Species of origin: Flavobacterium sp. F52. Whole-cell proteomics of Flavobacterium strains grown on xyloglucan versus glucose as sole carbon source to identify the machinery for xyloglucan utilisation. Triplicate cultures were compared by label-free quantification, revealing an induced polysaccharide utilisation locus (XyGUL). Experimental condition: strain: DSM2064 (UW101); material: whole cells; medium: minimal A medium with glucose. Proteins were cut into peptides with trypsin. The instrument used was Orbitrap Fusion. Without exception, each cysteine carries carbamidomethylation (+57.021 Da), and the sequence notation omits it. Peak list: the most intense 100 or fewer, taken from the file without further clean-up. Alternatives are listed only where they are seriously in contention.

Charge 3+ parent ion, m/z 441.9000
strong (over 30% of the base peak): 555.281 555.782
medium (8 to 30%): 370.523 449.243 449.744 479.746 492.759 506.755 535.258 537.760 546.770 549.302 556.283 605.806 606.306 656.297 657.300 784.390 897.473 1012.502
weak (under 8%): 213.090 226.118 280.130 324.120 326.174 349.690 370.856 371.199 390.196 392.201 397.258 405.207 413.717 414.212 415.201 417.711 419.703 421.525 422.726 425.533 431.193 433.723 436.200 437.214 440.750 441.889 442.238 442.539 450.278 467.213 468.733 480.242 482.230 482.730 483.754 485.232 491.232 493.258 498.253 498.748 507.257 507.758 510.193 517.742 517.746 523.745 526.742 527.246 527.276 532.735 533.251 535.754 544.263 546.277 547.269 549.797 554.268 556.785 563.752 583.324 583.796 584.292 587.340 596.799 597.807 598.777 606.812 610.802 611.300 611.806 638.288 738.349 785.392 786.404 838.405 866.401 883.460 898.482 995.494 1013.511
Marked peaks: y3 = 390.20, y5 = 656.30, y6 = 784.39, y7 = 897.47, y7++ = 449.24, y8 = 1012.50, y8++ = 506.76, y9++ = 555.28, y9+++ = 370.52, y10++ = 605.81, y5-H2O = 638.29, y9-H2O++ = 546.28, y9-NH3++ = 546.77, y10-H2O++ = 596.80, EHNE internal = 510.19, y9+++ M+1 = 370.86, y7++ M+1 = 449.74, y8++ M+1 = 507.26, y8++ M+2 = 507.76, y9-NH3++ M+1 = 547.27, y9++ M+1 = 555.78, y9++ M+2 = 556.28, y9++ M+3 = 556.79, y10++ M+1 = 606.31, y10++ M+2 = 606.81, y5 M+1 = 657.30, y6 M+1 = 785.39, y7 M+1 = 898.48, y8 M+1 = 1013.51
Peptide call: ITPDLKEHNEK
Confidence: 99%
Error: -3.7 ppm
Backbone bonds with an ion: 7 of 10
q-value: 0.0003
Residues the ladder does not order: E7-H8, N9-K11